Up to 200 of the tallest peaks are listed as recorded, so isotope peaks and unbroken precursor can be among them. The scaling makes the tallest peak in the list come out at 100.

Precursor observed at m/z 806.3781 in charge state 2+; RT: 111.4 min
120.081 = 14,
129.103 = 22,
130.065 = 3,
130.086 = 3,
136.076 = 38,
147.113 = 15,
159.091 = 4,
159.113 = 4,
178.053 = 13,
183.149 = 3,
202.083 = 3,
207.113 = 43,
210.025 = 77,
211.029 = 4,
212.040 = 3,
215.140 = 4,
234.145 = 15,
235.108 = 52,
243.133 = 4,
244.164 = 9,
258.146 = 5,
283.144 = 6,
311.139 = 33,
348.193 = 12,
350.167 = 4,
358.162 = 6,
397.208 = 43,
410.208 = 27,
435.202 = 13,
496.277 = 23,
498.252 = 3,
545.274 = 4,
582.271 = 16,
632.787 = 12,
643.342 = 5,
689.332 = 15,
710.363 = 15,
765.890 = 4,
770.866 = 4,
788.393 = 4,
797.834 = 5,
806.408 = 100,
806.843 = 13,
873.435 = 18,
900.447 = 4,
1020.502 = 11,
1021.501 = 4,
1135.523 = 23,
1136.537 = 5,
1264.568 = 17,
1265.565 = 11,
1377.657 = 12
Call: AYLEDFYKFC(+57.02)QK
Conf.: 0.99
Mods: carbamidomethylation on C10
Molecular formula: C76H106N16O21S
Theoretical neutral mass: 1610.7439 Da
Share of listed intensity explained: 53%
Cleavages seen: 10 of 11
Neutral mass: 1610.742 Da
Residues the ladder does not order: C10-Q11
Fragment ions:
imm F	120.081
y1-H2O	129.103
y1-NH3	130.086
imm Y	136.076
y1	147.113
a2	207.113
LE-CO internal	215.140
b2	235.108
LE internal	243.133
y2-NH3	258.146
FY-CO internal	283.144
FY internal	311.139
b3	348.193
LED internal	358.162
y3	435.202
y4	582.271
y9(2+)	632.787
y10(2+)	689.332
y5	710.363
y11(2+)	770.866
y6	873.435
y7	1020.502
y7+i	1021.501
y8	1135.523
y9	1264.568
y9+i	1265.565
y10	1377.657

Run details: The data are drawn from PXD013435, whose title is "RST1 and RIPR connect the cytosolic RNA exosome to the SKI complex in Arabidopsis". Material from Arabidopsis thaliana was analysed. Experimental condition: strain: Col-0; material: flower buds. Protease for the digest: trypsin. These spectra were measured on Q Exactive.